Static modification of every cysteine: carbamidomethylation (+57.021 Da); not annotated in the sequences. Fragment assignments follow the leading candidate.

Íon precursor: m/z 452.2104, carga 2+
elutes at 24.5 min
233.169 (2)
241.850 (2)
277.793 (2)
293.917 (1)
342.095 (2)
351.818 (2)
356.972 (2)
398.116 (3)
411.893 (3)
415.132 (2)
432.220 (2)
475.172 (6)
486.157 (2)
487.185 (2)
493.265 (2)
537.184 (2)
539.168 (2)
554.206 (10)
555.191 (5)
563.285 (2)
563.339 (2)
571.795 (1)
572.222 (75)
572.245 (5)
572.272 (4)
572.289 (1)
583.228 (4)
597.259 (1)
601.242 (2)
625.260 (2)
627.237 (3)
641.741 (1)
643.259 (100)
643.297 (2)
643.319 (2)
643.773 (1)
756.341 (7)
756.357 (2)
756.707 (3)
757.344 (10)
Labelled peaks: 643.26 (y5); 572.22 (y4); 756.34 (y6); 475.17 (y3); 555.19 (y4-NH3); 233.17 (a2)
Likeliest peptide: FLAPY(+79.97)GR
Confidence: almost certain, 99%
Not ruled out: none
Mods: phosphorylation on Y5
Mass error: +1.2 ppm
Bond coverage: 4 of 6
From protein: GTP-binding protein 8 (GTPBP8, Q8N3Z3)
Position in protein: 57-63
Taxon: Homo sapiens
Order not shown by the fragments: Y5-R7

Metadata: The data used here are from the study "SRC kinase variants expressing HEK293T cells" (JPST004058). Biological source: Homo sapiens. Recorded for this sample: strain: HEK293T; material: cell lysate; extract: TiO2 phosphopeptide enrichment. Digestion: trypsin.